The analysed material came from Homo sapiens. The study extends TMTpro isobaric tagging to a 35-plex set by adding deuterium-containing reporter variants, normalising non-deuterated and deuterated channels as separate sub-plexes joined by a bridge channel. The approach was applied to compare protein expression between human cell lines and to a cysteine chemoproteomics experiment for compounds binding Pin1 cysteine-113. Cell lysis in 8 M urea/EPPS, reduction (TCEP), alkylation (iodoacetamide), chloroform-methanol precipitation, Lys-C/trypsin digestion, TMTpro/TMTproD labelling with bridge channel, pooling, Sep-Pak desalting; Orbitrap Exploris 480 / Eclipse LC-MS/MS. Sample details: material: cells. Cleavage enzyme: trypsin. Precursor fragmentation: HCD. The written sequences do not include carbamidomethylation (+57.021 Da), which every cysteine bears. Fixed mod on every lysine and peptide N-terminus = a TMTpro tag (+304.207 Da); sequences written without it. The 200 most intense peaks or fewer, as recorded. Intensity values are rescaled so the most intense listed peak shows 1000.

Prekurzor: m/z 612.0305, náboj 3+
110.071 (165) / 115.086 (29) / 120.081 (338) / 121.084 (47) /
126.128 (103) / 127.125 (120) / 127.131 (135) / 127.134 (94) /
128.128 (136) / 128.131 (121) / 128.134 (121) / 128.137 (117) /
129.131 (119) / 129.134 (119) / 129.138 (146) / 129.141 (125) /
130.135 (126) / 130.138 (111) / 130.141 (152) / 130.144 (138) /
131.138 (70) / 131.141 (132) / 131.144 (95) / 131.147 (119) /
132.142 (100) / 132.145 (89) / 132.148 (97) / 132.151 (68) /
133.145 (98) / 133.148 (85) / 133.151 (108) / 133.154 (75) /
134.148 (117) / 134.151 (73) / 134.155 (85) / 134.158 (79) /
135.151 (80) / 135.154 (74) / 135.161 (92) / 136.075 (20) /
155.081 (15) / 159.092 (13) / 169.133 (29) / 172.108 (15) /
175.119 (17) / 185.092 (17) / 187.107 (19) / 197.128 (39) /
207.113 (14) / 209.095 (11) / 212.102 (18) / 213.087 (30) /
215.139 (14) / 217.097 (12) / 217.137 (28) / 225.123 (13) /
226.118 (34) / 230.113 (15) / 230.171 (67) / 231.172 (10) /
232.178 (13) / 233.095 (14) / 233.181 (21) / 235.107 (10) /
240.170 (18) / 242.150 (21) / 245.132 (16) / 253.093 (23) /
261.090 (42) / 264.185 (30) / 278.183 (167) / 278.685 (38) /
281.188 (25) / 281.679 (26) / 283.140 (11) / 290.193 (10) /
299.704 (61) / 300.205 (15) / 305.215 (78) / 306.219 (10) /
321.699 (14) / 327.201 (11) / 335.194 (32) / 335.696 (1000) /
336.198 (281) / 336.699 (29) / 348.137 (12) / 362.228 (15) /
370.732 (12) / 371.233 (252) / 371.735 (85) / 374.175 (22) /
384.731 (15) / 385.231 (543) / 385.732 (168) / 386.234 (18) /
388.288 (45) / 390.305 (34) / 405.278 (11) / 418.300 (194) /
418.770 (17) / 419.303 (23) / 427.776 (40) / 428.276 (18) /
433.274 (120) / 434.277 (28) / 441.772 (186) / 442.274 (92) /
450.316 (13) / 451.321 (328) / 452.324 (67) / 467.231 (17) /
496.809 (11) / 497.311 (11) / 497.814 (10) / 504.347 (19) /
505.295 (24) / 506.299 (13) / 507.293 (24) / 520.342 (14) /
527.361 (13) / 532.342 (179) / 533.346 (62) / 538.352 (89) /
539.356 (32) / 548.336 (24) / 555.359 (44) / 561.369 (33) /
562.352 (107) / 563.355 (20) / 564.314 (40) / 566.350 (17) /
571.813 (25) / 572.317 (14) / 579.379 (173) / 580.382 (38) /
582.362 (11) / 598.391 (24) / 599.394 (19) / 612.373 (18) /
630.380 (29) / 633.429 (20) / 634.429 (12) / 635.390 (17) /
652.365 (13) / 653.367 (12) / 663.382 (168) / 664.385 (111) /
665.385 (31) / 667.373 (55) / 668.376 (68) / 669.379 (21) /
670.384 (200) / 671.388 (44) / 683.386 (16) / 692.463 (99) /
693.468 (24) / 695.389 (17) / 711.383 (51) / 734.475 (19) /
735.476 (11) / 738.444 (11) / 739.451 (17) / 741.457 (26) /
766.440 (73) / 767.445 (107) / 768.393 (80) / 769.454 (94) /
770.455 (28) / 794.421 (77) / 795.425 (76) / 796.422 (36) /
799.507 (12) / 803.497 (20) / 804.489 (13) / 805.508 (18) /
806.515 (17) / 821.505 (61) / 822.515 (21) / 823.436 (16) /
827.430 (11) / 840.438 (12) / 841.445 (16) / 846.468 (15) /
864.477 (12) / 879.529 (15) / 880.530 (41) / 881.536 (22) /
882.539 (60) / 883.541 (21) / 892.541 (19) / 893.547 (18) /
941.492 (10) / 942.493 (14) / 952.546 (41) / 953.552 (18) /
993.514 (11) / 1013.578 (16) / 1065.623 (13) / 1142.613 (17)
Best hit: LHDVLMELQK
ID confidence: 0.99
Could also be: none
Calculated mass: 1833.0679 Da; Intensity explained: 69%; Backbone bonds with an ion: 9 of 9; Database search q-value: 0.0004; Protein match: Utrophin (UTRN, P46939); Precursor neutral mass: 1833.070 Da; Residues the ladder does not order: none
Ions assigned: 110.071 (Imm-H), 126.128 (tag reporter), 127.125 (tag reporter), 127.131 (tag reporter), 127.134 (tag reporter), 128.128 (tag reporter), 128.131 (tag reporter), 128.134 (tag reporter), 128.137 (tag reporter), 129.131 (tag reporter), 129.134 (tag reporter), 129.138 (tag reporter), 129.141 (tag reporter), 130.135 (tag reporter), 130.138 (tag reporter), 130.141 (tag reporter), 130.144 (tag reporter), 131.138 (tag reporter), 131.141 (tag reporter), 131.144 (tag reporter), 131.147 (tag reporter), 132.142 (tag reporter), 132.145 (tag reporter), 132.148 (tag reporter), 132.151 (tag reporter), 133.145 (tag reporter), 133.148 (tag reporter), 133.151 (tag reporter), 133.154 (tag reporter), 134.148 (tag reporter), 134.151 (tag reporter), 134.155 (tag reporter), 134.158 (tag reporter), 135.151 (tag reporter), 135.154 (tag reporter), 135.161 (tag reporter), 217.137 (int(LM-CO)), 233.095 (int(ME-CO)), 242.150 (int(LQ)), 245.132 (int(LM)), 253.093 (int(HD)), 261.090 (int(ME)), 278.183 (b2++), 278.685 (b2++ iso1), 281.679 (y2-NH3++), 290.193 (y2++), 305.215 (cleaved tag), 306.219 (cleaved tag iso1), 335.696 (b3++), 336.198 (b3++ iso1), 336.699 (b3++ iso2), 374.175 (int(LME)), 385.231 (b4++), 385.732 (b4++ iso1), 386.234 (b4++ iso2), 390.305 (a1), 418.300 (b1), 419.303 (b1 iso1), 441.772 (b5++), 442.274 (b5++ iso1), 451.321 (y1), 452.324 (y1 iso1), 507.293 (b6++), 527.361 (a2), 555.359 (b2), 561.369 (y2-H2O), 562.352 (y2-NH3), 563.355 (y2-NH3 iso1), 571.813 (b7++), 572.317 (b7++ iso1), 579.379 (y2), 580.382 (y2 iso1), 670.384 (b3), 671.388 (b3 iso1), 683.386 (b9-H2O++), 692.463 (y3), 693.468 (y3 iso1), 741.457 (a4), 769.454 (b4), 770.455 (b4 iso1), 803.497 (y4-H2O), 821.505 (y4), 822.515 (y4 iso1), 882.539 (b5), 883.541 (b5 iso1), 952.546 (y5), 953.552 (y5 iso1), 1013.578 (b6), 1065.623 (y6), 1142.613 (b7)